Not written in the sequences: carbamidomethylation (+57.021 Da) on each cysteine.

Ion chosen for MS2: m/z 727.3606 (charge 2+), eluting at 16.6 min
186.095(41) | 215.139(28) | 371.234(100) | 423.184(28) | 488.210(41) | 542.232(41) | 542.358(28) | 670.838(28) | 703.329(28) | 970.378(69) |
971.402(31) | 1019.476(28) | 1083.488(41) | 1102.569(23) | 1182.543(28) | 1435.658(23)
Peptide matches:
1. ITGVIGQM[+15.9949]TNEM[+15.9949]K (fairly confident, 90%)
Calculated mass: 1452.6953 Da
Share of listed intensity explained: 53%
Bond coverage: 5 of 12
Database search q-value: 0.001
Protein: non-specific serine/threonine protein kinase (T265_12534, A0A075A614)
Residues: 128-140
Species: Opisthorchis viverrini
Measured neutral mass: 1452.707 Da
Annotated peaks: y3 423.184; y8 970.378; y9 1083.488; y10 1182.543; b2 215.139; b4 371.234; y9-CH4SO 1019.476

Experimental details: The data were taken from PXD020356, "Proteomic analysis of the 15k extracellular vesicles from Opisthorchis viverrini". In terms of species, the sample is from Opisthorchis viverrini. Sample conditions: material: extracellular vesicles pelleting at 15,000 g (microvesicles); extract: EV cargo (luminal) proteins. Cleaved with trypsin. MS instrument: TripleTOF 6600.